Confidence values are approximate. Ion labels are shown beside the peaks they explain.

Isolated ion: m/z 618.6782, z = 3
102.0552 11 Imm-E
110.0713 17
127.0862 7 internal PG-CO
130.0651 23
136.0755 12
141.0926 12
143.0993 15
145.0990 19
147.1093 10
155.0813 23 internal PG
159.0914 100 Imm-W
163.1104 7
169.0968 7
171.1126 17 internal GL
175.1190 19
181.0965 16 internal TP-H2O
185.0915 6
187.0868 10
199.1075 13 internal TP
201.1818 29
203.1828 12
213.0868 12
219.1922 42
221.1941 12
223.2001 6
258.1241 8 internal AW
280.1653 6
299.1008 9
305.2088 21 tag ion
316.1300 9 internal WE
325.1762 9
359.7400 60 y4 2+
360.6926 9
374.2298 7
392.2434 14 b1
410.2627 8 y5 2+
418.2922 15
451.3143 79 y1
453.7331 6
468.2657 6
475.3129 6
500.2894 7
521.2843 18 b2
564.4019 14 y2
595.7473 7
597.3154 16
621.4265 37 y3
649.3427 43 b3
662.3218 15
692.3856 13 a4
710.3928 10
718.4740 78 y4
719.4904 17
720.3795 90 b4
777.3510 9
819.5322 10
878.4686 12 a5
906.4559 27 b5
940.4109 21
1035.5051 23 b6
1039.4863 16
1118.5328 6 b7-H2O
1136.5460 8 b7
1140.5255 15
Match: [iTRAQ8plex]-SEQAWETPGLK[iTRAQ8plex] (99%)
Mods: an iTRAQ 8-plex tag on the N-terminus and an iTRAQ 8-plex tag on K11
Calculated monoisotopic mass: 1853.0144 Da
Intensity explained: 61%
Bonds covered: 10 of 10
From protein: Nuclear pore complex protein Nup205 (C7M84_023239, A0A423U4G2)
Location: 321-331
Observed mass: 1853.013 Da
Residues whose order the peaks leave open: none

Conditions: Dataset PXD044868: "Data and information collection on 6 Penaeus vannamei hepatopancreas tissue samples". Organism of origin: Penaeus vannamei. Proteins were cut into peptides with trypsin. MS instrument: Q Exactive HF.